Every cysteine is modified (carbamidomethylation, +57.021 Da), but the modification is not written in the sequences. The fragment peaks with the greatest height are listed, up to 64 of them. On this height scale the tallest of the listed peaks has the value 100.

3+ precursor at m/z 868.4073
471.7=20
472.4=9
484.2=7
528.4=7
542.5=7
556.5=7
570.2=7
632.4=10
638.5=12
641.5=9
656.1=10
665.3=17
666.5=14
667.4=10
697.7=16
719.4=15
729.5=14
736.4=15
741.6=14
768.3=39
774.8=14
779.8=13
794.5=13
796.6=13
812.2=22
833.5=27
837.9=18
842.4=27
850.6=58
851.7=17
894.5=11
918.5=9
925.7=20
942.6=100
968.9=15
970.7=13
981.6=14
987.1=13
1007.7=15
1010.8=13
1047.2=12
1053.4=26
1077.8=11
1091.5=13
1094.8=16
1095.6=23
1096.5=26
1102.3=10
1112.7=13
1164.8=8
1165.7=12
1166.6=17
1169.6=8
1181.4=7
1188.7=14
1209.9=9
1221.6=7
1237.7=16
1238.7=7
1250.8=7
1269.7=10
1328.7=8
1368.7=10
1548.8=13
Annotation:
ion	m/z
y9	942.6
y10(2+)	528.4
y11	1112.7
y12(2+)	638.5
y17(2+)	918.5
y18(2+)	968.9
b7	768.3
b12	1328.7
b14(2+)	774.8
y4-18	484.2
y11-17	1095.6
Leading candidate: TSDSEFTMDNSLYGLPQGSAFSLK(+8.01)
P(correct): 90%
Other possibilities: none
Molecular formula: C107[13C]6H171N25[15N]2O41S
Bonds covered: 6 of 23
Protein match: Lipoteichoic acid synthase (ltaS, Q99VQ4)
Protein's organism: Staphylococcus aureus

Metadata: Sample organism: Staphylococcus aureus subsp. aureus str. Newman. The sample: strain: Newman; material: cells; medium: chemically defined medium without methionine; treatment: methionine addition after methionine deprivation; dose: 10 mM methionine. Proteins were proteolysed with trypsin. Fragments were measured at unit resolution, so match them within 0.5 m/z.